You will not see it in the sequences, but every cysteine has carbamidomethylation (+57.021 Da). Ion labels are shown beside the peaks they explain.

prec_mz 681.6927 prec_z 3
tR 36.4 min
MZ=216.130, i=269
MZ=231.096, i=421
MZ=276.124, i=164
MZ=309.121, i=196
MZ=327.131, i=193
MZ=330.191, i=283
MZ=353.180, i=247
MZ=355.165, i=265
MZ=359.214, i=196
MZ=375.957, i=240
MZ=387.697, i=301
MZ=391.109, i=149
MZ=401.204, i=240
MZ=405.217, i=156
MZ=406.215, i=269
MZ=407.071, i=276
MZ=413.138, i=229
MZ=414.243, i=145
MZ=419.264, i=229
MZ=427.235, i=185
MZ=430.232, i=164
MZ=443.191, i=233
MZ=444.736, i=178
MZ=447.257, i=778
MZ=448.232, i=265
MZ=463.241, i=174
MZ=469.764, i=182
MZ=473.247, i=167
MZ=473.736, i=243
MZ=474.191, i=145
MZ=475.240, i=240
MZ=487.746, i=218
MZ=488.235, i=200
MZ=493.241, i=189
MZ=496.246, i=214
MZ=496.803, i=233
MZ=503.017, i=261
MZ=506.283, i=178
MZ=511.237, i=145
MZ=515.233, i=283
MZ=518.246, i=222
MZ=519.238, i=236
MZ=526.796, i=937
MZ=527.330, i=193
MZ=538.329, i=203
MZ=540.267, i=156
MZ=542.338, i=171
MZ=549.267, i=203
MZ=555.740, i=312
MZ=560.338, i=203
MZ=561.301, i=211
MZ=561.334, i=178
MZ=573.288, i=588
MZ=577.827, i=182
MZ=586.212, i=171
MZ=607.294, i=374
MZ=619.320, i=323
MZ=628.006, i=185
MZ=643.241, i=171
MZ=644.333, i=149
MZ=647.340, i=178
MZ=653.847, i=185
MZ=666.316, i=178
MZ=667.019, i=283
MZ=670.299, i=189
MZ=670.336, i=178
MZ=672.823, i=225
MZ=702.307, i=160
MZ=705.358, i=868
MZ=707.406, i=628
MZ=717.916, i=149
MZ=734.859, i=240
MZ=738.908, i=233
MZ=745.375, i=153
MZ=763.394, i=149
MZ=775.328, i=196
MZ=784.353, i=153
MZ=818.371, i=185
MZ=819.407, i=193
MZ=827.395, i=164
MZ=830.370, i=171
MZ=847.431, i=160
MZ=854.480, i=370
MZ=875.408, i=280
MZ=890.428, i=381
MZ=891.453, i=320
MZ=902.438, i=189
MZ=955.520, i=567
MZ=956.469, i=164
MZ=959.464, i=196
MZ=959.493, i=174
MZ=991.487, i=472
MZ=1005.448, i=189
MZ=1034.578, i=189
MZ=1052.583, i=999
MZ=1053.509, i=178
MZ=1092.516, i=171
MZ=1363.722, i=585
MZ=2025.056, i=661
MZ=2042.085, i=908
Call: unassigned

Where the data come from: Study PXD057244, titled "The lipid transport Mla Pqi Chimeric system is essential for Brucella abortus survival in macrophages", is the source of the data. Sampled organism(s): Brucella abortus. The sample: material: cell lysate; extract: Strep-tag affinity pull-down of MpcA (MagStrep XT beads). Proteolytic enzyme: trypsin. Measurements were performed with timsTOF Pro as the instrument.